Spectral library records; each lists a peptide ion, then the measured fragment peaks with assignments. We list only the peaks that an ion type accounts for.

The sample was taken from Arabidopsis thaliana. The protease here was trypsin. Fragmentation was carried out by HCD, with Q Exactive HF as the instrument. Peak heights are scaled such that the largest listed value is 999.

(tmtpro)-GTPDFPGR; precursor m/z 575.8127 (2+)
112.09	92	immonium R-NH3
120.08	117	immonium F
158.09	83	y1-NH3+
175.12	404	y1+
215.11	33	y2-NH3+
305.21	370	intact tag
312.17	250	y3-NH3+
329.19	171	y3+
362.24	188	b1+
435.29	45	a2+
458.25	39	y4-H2O+
459.23	69	y4-NH3+
463.28	235	b2+
476.26	999	y4+
675.36	249	b4+
688.35	43	y6+
Chance of being right: 0.98